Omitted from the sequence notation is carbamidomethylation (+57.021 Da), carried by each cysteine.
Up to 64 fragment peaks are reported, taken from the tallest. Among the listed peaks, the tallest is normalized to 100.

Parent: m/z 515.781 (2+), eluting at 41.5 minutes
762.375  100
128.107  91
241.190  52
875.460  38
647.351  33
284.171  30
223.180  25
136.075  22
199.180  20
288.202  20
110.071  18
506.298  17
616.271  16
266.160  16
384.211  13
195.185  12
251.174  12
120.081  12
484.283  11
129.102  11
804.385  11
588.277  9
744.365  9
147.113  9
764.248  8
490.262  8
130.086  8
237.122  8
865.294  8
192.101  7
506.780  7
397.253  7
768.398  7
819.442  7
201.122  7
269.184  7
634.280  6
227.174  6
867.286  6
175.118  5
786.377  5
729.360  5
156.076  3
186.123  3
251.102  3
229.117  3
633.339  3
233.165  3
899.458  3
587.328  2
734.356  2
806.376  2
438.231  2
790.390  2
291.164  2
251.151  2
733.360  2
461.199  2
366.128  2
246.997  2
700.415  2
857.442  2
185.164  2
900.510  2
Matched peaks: 762.375 y6, 128.107 a1, 241.190 a2, 875.460 y7, 647.351 y5, 284.171 y2, 136.075 Y immonium, 110.071 H immonium, 266.160 y2-H2O, 384.211 b3, 251.174 b2-H2O, 484.283 y4, 129.102 y1-H2O, 744.365 y6-H2O, 147.113 y1, 130.086 y1-NH3, 506.780 precursor-H2O++, 397.253 y3, 201.122 int. SL, 269.184 b2, 251.102 int. YS, 229.117 int. LD, 438.231 y7++, 251.151 int. LH, 366.128 int. DYS, 857.442 y7-H2O
Possible identities:
#1 [Acetyl]-LLDYSLHK, probability 99%
Theoretical neutral mass: 1029.5495 Da | Intensity explained: 66% | Protein: Protein canopy homolog 3 (CNPY3, Q9BT09) | Residues: 107-114 | Taxon: Homo sapiens | Observed mass: 1029.547 Da

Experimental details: Taxonomy: Homo sapiens. The proteins underwent trypsin digestion. Fragmentation used: HCD.